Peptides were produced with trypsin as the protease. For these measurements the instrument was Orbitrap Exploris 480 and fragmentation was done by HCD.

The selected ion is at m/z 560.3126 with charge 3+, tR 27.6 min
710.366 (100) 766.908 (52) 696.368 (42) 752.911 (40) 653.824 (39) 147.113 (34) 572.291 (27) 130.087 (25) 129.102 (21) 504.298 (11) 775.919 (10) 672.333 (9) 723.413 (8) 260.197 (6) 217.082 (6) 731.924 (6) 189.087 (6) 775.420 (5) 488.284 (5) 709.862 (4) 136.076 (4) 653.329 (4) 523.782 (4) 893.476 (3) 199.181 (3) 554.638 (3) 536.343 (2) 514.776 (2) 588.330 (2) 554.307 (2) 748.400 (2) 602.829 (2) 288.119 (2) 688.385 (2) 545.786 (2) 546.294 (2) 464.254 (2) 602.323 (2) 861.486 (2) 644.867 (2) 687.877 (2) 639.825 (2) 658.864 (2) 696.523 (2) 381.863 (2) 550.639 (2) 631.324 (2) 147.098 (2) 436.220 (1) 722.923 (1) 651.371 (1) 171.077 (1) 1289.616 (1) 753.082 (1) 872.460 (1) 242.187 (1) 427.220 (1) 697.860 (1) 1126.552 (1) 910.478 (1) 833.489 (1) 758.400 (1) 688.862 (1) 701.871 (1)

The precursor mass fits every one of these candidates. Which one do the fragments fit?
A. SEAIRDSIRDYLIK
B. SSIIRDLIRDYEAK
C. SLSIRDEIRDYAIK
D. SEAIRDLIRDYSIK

It is A, SEAIRDSIRDYLIK.

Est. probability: 0.99
Peak annotations: 129.102 -> y1-H2O, 130.087 -> y1-NH3, 136.076 -> imm(Y), 147.113 -> y1, 189.087 -> a2, 217.082 -> b2, 242.187 -> y2-H2O, 260.197 -> y2, 288.119 -> b3, 488.284 -> y12(3+), 504.298 -> y8(2+), 514.776 -> b9(2+), 536.343 -> y4, 554.307 -> p-H2O(3+), 554.638 -> p-NH3(3+), 572.291 -> b10(2+), 651.371 -> y5, 653.824 -> b11(2+), 672.333 -> b6, 710.366 -> b12(2+), 722.923 -> y12-H2O(2+), 723.413 -> y12-NH3(2+), 731.924 -> y12(2+), 758.400 -> b13-NH3(2+), 766.908 -> b13(2+), 1126.552 -> b10-NH3, 1289.616 -> b11-NH3